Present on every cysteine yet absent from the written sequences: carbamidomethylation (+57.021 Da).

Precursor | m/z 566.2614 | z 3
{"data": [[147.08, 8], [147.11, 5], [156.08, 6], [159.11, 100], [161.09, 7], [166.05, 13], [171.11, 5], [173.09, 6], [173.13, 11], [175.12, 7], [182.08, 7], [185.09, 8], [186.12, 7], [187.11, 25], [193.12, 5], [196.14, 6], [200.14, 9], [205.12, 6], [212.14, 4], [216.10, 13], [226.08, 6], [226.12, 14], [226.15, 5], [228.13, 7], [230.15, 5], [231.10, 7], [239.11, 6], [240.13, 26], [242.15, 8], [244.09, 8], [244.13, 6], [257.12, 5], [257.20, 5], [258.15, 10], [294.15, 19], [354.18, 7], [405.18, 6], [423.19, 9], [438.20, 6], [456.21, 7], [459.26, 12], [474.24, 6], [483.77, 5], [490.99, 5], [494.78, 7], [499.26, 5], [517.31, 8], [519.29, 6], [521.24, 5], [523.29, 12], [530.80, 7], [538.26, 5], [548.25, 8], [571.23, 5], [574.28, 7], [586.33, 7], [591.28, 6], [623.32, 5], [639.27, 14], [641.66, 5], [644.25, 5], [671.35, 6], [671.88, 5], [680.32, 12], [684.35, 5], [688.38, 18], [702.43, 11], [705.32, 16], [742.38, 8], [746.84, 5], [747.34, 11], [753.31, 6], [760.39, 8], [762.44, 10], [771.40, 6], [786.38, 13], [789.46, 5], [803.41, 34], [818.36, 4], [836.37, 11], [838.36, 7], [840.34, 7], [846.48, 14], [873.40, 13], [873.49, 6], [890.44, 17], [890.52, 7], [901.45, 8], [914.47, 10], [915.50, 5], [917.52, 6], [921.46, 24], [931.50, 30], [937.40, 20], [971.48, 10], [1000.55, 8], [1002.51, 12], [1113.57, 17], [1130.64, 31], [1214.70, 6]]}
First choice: SVQDKTTPSNSEEKM[+15.9949]
Probability: 99%
Calculated mass: 1695.7621 Da
Mass error: +0.1 ppm
Bond coverage: 8 of 14
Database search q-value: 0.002
Termini: one end was not made by the enzyme
Fragment assignments:
159.11,a2
166.05,y1
187.11,b2
230.15,y2-CH4SO
294.15,y2
405.18,y3-H2O
423.19,y3
639.27,y5
742.38,b7-H2O
746.84,y13-H2O^2
747.34,y13-NH3^2
753.31,y6
760.39,b7
840.34,y7
873.40,y8-CH4SO
937.40,y8

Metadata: Sample source (organism): Caenorhabditis elegans. Conditions of this sample: strain: syp-4::ha(ie29); gfp::cosa-1(meIs8); genotype: HA-tagged SYP-4, GFP-tagged COSA-1; material: meiotic nuclei from germline; time: young adult (48 hours after L1); medium: peptone-enriched nematode growth medium with E. coli OP50; treatment: bait: anti-HA antibody (SYP-4::HA); extract: anti-HA immunoprecipitation, in-gel digestion. The protease used was chymotrypsin.